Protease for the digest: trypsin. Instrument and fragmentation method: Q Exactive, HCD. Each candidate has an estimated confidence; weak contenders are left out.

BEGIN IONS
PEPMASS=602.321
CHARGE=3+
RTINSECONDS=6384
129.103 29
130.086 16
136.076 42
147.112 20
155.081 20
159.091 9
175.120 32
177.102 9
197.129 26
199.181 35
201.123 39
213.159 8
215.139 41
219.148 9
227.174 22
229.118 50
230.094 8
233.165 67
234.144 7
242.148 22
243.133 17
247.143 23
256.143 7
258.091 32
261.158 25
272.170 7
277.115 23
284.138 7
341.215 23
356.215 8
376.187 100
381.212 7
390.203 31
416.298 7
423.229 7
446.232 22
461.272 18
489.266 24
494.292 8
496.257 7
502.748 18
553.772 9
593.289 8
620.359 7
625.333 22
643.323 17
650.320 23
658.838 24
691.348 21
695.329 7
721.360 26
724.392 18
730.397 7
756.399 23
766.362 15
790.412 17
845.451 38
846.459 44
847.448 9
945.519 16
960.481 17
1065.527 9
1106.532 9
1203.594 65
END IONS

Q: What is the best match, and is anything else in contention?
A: LFDIIPGMQVC[+57.0215]DLKR, 99%

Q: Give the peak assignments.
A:
ion	m/z
y1	175.120
a2	233.165
b2	261.158
b3	376.187
y3	416.298
a4	461.272
b4	489.266
y9^2	553.772
y10-H2O^2	593.289
y11-NH3^2	650.320
y11^2	658.838
y5	691.348
y6	790.412
y9	1106.532
y10	1203.594

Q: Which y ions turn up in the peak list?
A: y1, y3, y5, y6, y9, y10 and y11.

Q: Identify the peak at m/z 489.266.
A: m/z 489.266: b4, the first 4 residues (LFDI), charge 1+.

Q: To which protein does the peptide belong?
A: RRM domain-containing protein (NEMVEDRAFT_v1g163860, A7RXI1), residues 252 to 266.